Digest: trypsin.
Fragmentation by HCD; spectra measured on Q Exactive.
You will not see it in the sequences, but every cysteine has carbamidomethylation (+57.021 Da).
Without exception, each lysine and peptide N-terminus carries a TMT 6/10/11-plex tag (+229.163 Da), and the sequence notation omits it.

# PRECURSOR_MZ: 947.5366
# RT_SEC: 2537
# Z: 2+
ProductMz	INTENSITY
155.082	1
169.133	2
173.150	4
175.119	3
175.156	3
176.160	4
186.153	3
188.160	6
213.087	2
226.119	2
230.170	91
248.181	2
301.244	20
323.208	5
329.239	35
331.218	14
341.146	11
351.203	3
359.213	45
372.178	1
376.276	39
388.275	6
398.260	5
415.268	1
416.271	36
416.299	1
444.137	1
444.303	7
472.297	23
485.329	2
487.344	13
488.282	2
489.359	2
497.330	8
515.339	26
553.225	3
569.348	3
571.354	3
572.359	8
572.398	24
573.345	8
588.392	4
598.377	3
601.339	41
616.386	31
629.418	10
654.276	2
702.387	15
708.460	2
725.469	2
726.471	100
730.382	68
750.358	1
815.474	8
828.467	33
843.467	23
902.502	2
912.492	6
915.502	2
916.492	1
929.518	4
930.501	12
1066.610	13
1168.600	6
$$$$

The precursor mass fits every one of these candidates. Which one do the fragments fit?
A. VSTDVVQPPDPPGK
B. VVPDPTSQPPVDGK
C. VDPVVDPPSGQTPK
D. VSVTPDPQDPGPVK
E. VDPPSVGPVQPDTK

The answer is D. For the b and y ions, the match counts are 3 for A, 2 for B, 2 for C, 11 for D and 2 for E.

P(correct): 99%
Assigned peaks: y1 (376.28); y3 (572.40); y4 (629.42); y5 (726.47); y8 (1066.61); b1 (329.24); b2 (416.27); b3 (515.34); b4 (616.39); b6 (828.47); b9 (1168.60); b2-H2O (398.26); b3-H2O (497.33); b4-H2O (598.38); a1 (301.24); a2 (388.28); a3 (487.34); a4 (588.39); internal-PG (155.08); internal-PD (213.09); internal-PQ (226.12); internal-DPQ (341.15); internal-PGPV (351.20); internal-PDPQD (553.23); intact tag (230.17)